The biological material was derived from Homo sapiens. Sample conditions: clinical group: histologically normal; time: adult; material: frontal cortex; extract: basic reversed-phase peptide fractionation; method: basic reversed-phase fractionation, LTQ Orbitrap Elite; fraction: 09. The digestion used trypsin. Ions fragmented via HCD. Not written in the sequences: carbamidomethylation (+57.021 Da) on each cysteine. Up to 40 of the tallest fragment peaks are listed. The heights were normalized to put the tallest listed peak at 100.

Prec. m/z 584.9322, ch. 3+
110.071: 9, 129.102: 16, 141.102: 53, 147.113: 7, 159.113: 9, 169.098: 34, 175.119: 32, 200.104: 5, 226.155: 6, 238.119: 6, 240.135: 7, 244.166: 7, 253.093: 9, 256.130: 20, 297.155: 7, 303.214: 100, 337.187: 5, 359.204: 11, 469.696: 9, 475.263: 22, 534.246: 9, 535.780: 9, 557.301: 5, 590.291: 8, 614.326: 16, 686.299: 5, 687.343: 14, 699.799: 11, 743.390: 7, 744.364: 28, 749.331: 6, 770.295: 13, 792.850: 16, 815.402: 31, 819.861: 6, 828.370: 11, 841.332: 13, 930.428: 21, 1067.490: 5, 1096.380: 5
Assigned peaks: 175.119 = y1+ +R; 303.214 = y2+ +K; 475.263 = y4+ +GD; 590.291 = y5+ +D; 687.343 = y6+ +P; 744.364 = y7+ +G; 815.402 = y8+ +A; 930.428 = y9+ +D; 1067.490 = y10+ +H; 534.246 = y10++; 699.799 = y13++ +SEN(+0.98); 749.331 = y14++ +V; 792.850 = y15++ +S; 828.370 = y16++ +A; 169.098 = b2+ +PA; 256.130 = b3+ +S; 686.299 = b7+; 469.696 = b9++ +HD; 819.861 = y16-NH3++; 238.119 = b3-H2O+; 337.187 = b4-H2O+; 141.102 = a2+; 253.093 = int N(+0.98)H; 110.071 = immonium H
Peptide matches:
1) PASVSEN(+0.98)HDAGPDGDKR, probability 99%
Calculated mass: 1751.7711 Da | Mass error: +2.1 ppm | Share of listed intensity explained: 77% | Bonds covered: 13 of 16 | Protein: Band 4.1-like protein 1 (EPB41L1, Q9H4G0) | Taxon: Homo sapiens | Observed mass: 1751.775 Da | Order not fixed by the main ion series: S5-N7, G14-D15